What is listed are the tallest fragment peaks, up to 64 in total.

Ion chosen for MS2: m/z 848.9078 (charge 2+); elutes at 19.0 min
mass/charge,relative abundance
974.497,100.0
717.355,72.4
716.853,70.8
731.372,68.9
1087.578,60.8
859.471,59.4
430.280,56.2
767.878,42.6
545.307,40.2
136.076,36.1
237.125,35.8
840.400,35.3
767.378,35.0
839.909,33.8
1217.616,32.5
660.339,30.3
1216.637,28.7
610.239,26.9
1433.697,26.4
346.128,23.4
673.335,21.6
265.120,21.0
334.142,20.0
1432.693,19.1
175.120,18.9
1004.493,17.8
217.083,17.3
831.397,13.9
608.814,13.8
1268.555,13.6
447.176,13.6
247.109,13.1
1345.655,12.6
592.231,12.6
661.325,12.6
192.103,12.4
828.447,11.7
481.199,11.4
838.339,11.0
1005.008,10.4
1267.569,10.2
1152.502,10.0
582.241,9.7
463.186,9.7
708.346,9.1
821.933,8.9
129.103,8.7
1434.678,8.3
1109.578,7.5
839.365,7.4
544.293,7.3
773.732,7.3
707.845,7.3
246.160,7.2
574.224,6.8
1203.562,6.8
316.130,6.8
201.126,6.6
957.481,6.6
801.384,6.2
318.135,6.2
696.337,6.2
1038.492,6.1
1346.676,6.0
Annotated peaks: y1 +R (175.120), y2 +A (246.160), y4 +AL (430.280), y5 +D (545.307), y6 +D (660.339), y7 +A (731.372), y8 +K (859.471), y9 +D (974.497), y10 +I (1087.578), y10²⁺ (544.293), y11 +E (1216.637), y11²⁺ (608.814), y12 +E (1345.655), y12²⁺ (673.335), y13 +S (1432.693), y13²⁺ (716.853), y14²⁺ +T (767.378), b2 +YT (265.120), b4 +SE (481.199), b5 +E (610.239), b7 +ID (838.339), b10 +KAD (1152.502), y9-NH3 (957.481), y13-H2O²⁺ (707.845), y13-NH3²⁺ (708.346), b2-H2O (247.109), b3-H2O (334.142), b4-H2O (463.186), b5-H2O (592.231), a2 (237.125), a5 (582.241), precursor-H2O²⁺ (839.909), precursor-NH3²⁺ (840.400), SE internal (217.083), SEE internal (346.128), TSEE internal (447.176), imm(Y) (136.076), y13²⁺ M+1 (717.355), y14²⁺ M+1 (767.878), y13 M+1 (1433.697)
Rank 1: YTSEEIDKADDALAR
Est. probability: 0.99
Elemental formula: C71H113N19O29
Theoretical neutral mass: 1695.7952 Da
Mass error: +3.5 ppm
Matched intensity: 83%
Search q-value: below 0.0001
Order not fixed by the main ion series: A12-L13

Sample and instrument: Sample conditions: material: cells; genotype: wild type; treatment: electron donor: ethanol; dose: 20 mM; medium: sulfate basal medium with cobalt and vitamin B12; time: mid-exponential phase. Digestion of the proteins employed trypsin. The spectra come from Orbitrap Exploris 480, and fragmentation was by HCD.